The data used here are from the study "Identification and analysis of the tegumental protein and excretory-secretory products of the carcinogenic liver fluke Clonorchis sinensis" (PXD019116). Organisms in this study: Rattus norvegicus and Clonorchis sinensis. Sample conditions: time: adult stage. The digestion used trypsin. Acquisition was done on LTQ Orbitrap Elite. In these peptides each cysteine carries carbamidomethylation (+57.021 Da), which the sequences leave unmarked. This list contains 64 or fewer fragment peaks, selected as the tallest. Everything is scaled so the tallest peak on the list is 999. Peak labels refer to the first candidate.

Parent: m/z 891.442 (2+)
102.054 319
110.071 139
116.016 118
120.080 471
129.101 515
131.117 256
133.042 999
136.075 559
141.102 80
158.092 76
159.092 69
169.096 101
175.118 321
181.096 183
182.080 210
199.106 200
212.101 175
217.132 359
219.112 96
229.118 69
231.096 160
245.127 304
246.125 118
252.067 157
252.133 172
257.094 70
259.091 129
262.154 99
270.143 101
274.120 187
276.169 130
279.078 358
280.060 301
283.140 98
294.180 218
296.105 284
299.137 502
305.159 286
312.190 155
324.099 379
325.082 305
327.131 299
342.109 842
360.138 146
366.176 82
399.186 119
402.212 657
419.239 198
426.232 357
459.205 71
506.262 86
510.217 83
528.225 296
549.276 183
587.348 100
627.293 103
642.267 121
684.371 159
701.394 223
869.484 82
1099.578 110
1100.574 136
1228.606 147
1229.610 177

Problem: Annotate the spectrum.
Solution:
102.05 → imm(E)
120.08 → imm(F)
133.04 → imm(C(cam))
136.08 → imm(Y)
182.08 → y1
252.13 → PAT-H2O internal
270.14 → PAT internal
276.17 → b2
283.14 → NPA internal
294.18 → PTI-H2O internal
312.19 → PTI internal
324.10 → y2-H2O
342.11 → y2
360.14 → TEE internal
399.19 → PATE internal
426.23 → PTIN internal
459.21 → TEEV internal
528.23 → PATEE internal
587.35 → b5
627.29 → PATEEV internal
684.37 → b6-NH3
701.39 → b6
869.48 → b8
1099.58 → b10
1100.57 → b10 M+1
1228.61 → b11
1229.61 → b11 M+1

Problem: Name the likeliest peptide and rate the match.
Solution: KFPTINPATEEVICY
Assignment confidence: secure, 99%

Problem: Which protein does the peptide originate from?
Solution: Retinal dehydrogenase 1 (CSKR_102854, A0A8T1MQM8, Clonorchis sinensis), residues 26 to 40.

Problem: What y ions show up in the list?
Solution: y1 and y2.

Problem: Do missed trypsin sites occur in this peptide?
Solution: 1 left uncut: after K1.

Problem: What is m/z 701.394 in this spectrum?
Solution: m/z 701.394 is b6: the first 6 residues (KFPTIN), charge 1+.